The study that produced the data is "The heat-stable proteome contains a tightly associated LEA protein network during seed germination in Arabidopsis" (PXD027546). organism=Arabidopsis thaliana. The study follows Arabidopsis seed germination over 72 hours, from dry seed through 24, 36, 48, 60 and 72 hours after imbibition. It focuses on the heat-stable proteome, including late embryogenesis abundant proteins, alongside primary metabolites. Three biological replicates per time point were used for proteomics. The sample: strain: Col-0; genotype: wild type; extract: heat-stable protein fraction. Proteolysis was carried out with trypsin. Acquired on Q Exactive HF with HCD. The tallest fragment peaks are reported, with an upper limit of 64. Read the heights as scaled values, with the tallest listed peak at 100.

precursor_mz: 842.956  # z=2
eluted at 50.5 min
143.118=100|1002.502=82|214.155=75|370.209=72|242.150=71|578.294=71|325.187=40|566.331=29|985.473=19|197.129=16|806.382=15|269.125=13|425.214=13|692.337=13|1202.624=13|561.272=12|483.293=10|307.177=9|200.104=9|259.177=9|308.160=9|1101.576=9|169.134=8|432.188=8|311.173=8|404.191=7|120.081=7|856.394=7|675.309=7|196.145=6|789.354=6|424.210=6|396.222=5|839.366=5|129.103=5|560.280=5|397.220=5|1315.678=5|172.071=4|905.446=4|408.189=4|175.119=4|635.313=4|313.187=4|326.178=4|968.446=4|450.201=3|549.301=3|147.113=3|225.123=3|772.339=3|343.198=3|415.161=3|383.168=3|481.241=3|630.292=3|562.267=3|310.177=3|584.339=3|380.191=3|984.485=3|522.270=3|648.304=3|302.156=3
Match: [Carbamidomethyl]-LAQITVPVNNPGNYK
P(correct): 75%
Competing matches: n/a
Peak labels: 129.103 y1-18; 143.118 a1; 147.113 y1; 169.134 int VP-28; 172.071 int GN; 197.129 int VP; 200.104 int AQ; 214.155 a2; 242.150 b2; 269.125 int NPG; 310.177 y2; 311.173 int PVN; 313.187 int AQI; 325.187 int QIT-18; 343.198 int QIT; 370.209 b3; 383.168 int NNPG; 425.214 int PVNN; 432.188 int PGNY; 481.241 y4; 483.293 b4; 522.270 int PVNNP; 561.272 y5-17; 566.331 b5-18; 578.294 y5; 584.339 b5; 675.309 y6-17; 692.337 y6; 789.354 y7-17; 806.382 y7; 905.446 y8; 985.473 y9-17; 1002.502 y9; 1101.576 y10; 1202.624 y11